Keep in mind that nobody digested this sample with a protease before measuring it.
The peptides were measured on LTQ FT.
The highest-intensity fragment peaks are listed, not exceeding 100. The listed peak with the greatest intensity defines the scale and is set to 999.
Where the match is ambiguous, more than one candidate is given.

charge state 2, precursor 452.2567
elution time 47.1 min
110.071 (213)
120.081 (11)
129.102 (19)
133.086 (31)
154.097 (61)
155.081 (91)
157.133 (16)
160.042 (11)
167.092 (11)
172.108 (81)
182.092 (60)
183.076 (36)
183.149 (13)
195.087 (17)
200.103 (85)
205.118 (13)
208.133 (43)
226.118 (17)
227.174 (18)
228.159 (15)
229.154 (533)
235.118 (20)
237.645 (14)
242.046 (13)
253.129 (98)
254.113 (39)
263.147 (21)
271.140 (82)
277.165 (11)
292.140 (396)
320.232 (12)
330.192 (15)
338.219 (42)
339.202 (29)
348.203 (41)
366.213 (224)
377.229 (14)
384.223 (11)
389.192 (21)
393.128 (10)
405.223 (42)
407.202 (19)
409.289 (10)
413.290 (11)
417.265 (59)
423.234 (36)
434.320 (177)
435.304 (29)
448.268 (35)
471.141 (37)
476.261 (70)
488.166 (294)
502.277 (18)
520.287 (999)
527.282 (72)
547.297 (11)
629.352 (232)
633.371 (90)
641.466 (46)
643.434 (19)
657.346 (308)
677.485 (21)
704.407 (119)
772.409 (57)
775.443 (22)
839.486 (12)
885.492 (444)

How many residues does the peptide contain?
Residues: 9.

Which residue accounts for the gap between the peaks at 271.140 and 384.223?
Gap 113.083: leucine or isoleucine (L/I), residue mass 113.084.

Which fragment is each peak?
mz,ion
229.154,y2 +PL
366.213,y3 +H
423.234,y4 +G
520.287,y5 +P
633.371,y6 +L
704.407,y7 +A
775.443,y8 +A
200.103,b2 +QA
271.140,b3 +A
384.223,b4 +L
772.409,b8
348.203,y3-H2O
405.223,y4-H2O
182.092,b2-H2O
183.076,b2-NH3
253.129,b3-H2O
254.113,b3-NH3
657.346,b7-H2O
172.108,a2
155.081,internal PG
167.092,internal GH-CO
195.087,internal GH
235.118,internal HP
292.140,internal PGH
339.202,internal ALPG
389.192,internal PGHP
110.071,H immonium

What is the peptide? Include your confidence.
1. QAALPGHPL (0.99)

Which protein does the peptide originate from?
Zinc finger protein 703 (ZNF703, Q9H7S9), residues 434 to 442.

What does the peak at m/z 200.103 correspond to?
m/z 200.103 = b2; the first 2 residues (QA), charge 1+.

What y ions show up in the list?
y2, y3, y4, y5, y6, y7 and y8.